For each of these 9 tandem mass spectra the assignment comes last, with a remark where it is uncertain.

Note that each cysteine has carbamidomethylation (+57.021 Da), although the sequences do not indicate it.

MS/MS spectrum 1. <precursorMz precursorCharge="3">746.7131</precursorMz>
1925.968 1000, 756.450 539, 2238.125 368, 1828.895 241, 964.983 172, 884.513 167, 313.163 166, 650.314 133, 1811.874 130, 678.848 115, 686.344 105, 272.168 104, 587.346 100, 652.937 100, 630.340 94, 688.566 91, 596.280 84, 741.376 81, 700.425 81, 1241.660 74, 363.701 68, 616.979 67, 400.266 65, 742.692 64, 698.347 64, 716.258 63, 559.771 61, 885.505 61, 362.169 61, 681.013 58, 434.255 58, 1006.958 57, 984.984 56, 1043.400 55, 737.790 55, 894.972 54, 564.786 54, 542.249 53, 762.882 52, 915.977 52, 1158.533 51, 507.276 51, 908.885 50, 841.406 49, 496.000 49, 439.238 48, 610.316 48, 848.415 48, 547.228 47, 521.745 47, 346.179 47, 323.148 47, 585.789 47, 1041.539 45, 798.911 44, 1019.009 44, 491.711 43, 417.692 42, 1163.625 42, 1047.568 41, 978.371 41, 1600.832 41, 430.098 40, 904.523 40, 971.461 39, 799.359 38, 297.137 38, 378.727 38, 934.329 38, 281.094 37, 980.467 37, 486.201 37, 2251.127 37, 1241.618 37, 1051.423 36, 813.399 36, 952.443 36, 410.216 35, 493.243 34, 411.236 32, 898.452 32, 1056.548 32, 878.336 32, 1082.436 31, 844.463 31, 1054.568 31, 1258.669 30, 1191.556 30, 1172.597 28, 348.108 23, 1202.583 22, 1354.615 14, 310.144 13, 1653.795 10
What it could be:
  WKPPM[Oxidation]ID[Dehydrated]NPNYQGIWKPR | 0.15
  WKP[Oxidation]PMID[Dehydrated]NPNYQGIWKPR | 0.10
  W[Oxidation]KPPMID[Dehydrated]NPNYQGIWKPR | 0.05
The fragments leave the site open.
Fragment ions (best match): y2 272.168, y6++ 378.727, y3 400.266, b10++ 596.280, y6 756.450, b7-H2O 848.415, y7 884.513, b8 980.467, y8 1047.568, b10 1191.556, y10 1258.669, b11 1354.615, p 2238.125

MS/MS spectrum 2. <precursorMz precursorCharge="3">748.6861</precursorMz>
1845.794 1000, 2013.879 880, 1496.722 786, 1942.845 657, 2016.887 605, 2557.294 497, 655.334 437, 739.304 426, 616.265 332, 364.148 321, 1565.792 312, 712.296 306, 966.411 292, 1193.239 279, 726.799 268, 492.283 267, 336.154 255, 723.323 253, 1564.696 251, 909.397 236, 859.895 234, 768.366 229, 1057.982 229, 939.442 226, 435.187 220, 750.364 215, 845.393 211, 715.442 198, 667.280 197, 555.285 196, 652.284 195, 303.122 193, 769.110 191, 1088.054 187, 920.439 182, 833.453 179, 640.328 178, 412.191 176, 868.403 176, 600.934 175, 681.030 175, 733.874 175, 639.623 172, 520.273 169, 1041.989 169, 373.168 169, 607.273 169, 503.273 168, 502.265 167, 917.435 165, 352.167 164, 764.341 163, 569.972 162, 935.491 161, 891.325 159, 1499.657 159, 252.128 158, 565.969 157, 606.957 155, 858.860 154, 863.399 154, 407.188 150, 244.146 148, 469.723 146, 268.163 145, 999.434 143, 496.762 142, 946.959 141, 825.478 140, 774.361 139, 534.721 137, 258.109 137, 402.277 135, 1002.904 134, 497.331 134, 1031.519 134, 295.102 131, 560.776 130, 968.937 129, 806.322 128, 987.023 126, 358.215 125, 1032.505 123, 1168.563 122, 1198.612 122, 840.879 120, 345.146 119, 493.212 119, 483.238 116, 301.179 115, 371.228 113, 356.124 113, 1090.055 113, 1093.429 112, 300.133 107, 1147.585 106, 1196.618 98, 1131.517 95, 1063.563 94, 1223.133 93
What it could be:
  YDKIEDMAMMTHLHEPAVL | 0.50
Fragment ions: b4-NH3++ 252.128, b3 407.188, b4-H2O 502.265, b4 520.273, b6 764.341, b14++ 858.860, b8 966.411, y10 1147.585, b15 1845.794, b16 1942.845, b17 2013.879

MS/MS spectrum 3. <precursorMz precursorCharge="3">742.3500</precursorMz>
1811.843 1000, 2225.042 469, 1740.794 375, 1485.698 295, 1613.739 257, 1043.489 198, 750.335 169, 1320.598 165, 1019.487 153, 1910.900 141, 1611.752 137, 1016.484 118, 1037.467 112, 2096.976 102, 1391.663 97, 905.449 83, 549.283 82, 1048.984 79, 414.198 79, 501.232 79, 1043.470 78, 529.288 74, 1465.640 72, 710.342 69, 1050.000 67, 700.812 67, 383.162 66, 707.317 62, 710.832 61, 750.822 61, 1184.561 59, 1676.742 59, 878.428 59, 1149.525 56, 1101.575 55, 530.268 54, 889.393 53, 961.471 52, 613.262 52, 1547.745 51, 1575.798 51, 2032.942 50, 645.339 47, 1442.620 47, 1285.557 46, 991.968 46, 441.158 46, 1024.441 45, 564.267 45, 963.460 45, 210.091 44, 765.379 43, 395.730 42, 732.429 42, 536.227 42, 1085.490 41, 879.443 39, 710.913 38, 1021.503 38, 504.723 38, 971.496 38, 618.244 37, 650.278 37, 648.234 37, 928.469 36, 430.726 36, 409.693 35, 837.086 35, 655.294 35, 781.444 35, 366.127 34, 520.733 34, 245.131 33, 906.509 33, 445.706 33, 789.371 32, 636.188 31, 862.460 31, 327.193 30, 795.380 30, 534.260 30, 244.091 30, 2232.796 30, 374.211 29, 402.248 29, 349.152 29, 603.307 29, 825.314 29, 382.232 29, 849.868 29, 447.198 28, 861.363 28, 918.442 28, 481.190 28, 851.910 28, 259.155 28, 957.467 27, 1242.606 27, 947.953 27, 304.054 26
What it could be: no reliable match

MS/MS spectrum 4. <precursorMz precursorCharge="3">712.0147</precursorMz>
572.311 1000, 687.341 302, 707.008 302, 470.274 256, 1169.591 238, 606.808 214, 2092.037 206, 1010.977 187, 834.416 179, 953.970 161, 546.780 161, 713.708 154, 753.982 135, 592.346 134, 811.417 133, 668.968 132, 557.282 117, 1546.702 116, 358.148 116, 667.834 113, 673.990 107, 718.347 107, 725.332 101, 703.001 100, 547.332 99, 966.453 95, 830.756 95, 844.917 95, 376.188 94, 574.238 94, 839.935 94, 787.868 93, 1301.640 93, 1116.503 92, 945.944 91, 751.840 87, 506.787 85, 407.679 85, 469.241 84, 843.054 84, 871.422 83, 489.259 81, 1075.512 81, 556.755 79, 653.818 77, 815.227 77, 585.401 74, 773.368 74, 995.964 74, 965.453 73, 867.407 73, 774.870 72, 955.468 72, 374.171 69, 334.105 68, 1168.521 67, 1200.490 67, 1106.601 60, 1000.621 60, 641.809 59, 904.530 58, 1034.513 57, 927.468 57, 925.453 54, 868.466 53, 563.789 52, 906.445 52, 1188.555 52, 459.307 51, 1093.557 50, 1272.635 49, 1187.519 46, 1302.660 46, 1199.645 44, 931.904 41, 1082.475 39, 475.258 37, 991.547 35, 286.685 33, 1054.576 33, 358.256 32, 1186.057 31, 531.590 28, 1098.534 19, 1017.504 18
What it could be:
  LDFALK[Carbamyl]HVSDMFDPSVGGR | 0.90
Formula: C94H144N26O29S
Precursor mass error: -4.2 ppm
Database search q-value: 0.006
Species: Mus musculus
Fragment ions: internal-SDM 334.105, b3 376.188, y5 475.258, y6 572.311, b11-H2O++ 641.809, y7 687.341, b13-NH3++ 773.368, y14++ 787.868, y8 834.416, b7 868.466, y16-NH3++ 871.422, y9 965.453, y18++ 1010.977, b9 1054.576, b10 1169.591

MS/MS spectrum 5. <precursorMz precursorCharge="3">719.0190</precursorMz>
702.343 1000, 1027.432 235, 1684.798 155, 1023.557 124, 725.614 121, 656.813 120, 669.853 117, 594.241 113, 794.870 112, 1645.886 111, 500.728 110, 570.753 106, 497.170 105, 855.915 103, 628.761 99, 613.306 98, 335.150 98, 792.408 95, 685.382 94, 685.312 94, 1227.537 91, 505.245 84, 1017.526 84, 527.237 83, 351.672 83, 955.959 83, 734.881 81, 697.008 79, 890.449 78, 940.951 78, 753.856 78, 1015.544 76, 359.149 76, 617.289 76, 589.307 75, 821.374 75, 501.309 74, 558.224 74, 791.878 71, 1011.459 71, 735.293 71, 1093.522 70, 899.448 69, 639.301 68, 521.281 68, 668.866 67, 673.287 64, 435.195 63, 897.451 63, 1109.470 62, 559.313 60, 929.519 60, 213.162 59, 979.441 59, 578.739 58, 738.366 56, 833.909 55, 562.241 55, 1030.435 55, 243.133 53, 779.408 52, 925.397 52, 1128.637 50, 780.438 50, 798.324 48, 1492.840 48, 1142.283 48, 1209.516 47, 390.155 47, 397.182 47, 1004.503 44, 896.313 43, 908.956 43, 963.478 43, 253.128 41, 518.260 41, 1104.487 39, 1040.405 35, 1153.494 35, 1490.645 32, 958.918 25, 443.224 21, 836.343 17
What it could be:
  TEQLTDSTEISLLPSDIDR + a sodium ion in place of a proton (+21.982 Da) (site open) | 0.40
Fragment ions: y6++ 351.672, b3 359.149, y4 518.260, y6-NH3 685.312, y6 702.343, y14++ 791.878, y15-NH3++ 833.909, y16-NH3++ 890.449, y9 1015.544, b9 1027.432, y10 1128.637, b11-H2O 1209.516, b11 1227.537

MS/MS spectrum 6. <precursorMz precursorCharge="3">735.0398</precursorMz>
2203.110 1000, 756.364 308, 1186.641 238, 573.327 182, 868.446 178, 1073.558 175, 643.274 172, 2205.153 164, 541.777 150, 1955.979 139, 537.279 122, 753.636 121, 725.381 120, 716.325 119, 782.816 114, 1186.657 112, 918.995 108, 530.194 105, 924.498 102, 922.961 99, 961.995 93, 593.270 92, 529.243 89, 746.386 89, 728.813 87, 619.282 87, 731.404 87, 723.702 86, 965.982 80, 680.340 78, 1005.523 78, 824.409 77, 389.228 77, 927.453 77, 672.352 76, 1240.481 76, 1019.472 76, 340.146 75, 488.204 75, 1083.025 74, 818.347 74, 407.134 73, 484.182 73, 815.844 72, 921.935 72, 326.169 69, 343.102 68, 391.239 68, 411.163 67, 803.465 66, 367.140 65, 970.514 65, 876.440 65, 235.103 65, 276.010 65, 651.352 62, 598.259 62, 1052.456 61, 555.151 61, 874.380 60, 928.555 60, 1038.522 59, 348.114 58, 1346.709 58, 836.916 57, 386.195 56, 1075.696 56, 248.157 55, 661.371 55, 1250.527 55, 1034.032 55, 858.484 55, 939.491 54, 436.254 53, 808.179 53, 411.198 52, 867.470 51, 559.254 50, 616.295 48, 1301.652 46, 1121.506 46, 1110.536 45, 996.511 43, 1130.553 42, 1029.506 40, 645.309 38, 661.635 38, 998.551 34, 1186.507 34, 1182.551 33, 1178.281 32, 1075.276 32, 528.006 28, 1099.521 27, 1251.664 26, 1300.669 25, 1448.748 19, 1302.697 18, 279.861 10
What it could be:
  HGGN[Deamidated]YLLFNLSEQRPDITK | 0.95
Formula: C98H151N27O31
Precursor mass error: -4.2 ppm
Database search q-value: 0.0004
Species: Mus musculus
Fragment ions: y2 248.157, internal-PDI 326.169, b4 367.140, b5 530.194, y9++ 537.279, y5 573.327, b6 643.274, b7 756.364, y15++ 918.995, b16++ 921.935, y17-NH3++ 996.511, y9 1073.558, b10 1130.553, y10 1186.641, y11 1300.669, b17 1955.979, p 2203.110

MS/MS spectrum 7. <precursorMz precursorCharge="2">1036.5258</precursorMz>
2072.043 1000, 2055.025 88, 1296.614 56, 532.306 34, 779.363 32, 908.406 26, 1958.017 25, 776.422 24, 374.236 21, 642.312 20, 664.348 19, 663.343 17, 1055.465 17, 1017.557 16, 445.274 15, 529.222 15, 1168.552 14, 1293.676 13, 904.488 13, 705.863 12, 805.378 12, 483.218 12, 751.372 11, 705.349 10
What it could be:
  N[Deamidated]GQVELHEFLQLMSAVQK | 0.90
  NGQ[Deamidated]VELHEFLQLMSAVQK | 0.05
The fragments leave the site open.
Formula: C91H146N24O29S
Precursor mass error: -1.8 ppm
Species: Mus musculus
Fragment ions (best match): y3 374.236, y4 445.274, b5 529.222, y5 532.306, b6 642.312, y6 663.343, b12++ 705.349, a7 751.372, y7 776.422, b7 779.363, b14-H2O++ 805.378, y8 904.488, b8 908.406, y9 1017.557, b9 1055.465, b10 1168.552, y11 1293.676, b11 1296.614, p 2072.043

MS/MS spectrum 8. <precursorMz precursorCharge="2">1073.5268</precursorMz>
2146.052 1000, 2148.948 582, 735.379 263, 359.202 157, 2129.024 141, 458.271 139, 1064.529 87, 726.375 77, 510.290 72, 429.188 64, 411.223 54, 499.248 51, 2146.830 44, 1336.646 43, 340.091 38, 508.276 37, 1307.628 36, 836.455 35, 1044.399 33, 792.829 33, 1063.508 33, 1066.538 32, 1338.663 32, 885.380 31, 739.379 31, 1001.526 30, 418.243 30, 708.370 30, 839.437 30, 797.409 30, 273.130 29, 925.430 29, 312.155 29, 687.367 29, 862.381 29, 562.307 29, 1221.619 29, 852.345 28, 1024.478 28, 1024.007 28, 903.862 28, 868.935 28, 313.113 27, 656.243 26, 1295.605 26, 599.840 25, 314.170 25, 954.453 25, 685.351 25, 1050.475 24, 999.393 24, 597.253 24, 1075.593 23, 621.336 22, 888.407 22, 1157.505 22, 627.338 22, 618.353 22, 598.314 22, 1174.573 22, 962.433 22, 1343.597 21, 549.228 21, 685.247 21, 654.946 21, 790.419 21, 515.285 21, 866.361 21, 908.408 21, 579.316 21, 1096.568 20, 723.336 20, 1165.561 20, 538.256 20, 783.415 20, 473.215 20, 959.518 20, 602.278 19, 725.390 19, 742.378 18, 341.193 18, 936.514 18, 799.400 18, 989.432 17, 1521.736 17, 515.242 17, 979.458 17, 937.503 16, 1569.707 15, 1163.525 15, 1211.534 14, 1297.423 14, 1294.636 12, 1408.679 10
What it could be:
  PVDVVDNADGTQTVNYVPSR | 0.99
Formula: C91H144N26O34
Precursor mass error: +2.4 ppm
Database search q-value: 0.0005
Species: Mus musculus
Fragment ions: b3 312.155, internal-VDV 314.170, y3-H2O 341.193, y3 359.202, b4 411.223, y4 458.271, b5 510.290, y5 621.336, y6 735.379, b9-NH3 908.408, b9 925.430, p-H2O++ 1064.529, b12 1211.534, y11 1221.619, y12 1336.646, y14 1521.736

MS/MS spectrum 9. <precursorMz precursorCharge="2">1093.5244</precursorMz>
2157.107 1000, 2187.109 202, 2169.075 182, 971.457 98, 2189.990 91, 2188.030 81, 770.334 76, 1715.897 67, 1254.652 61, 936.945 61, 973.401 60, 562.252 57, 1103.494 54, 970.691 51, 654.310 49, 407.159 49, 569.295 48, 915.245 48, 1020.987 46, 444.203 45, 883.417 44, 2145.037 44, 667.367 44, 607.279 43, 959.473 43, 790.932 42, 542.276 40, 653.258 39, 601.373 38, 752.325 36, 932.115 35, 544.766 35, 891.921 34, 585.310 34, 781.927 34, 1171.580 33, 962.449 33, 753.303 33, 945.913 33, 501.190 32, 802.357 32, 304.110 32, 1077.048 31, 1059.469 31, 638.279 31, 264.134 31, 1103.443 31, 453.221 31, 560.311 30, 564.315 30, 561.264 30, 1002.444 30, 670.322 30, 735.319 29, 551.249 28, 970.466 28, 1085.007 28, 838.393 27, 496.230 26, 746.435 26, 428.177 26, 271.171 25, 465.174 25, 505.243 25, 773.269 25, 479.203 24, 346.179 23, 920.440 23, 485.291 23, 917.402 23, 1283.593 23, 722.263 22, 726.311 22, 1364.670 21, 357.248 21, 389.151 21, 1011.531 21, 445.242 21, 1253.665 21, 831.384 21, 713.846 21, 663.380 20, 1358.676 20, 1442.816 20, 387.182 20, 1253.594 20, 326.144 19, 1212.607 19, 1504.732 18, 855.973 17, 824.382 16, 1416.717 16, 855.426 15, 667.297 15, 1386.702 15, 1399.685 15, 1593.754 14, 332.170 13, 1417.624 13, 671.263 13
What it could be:
  TVDQYYYGILSDVQHASVQ | 0.90
Formula: C98H144N24O33
Precursor mass error: +0.7 ppm
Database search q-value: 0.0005
Species: Mus musculus
Fragment ions: y4-NH3 387.182, b4 444.203, y10++ 542.276, b5 607.279, b6-H2O 752.325, b6-NH3 753.303, b6 770.334, y8 883.417, b15++ 891.921, b17-NH3++ 962.449, y9 970.466, b8-NH3 973.401, p-NH3++ 1085.007, b9 1103.494, y12 1253.665, y13-NH3 1399.685, y13 1416.717

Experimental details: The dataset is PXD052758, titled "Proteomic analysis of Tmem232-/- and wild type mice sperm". Sample organism: Mus musculus. The proteins underwent trypsin digestion. Measured on timsTOF Pro. Where isotope peaks gave a fragment's charge, it was converted to its singly charged m/z.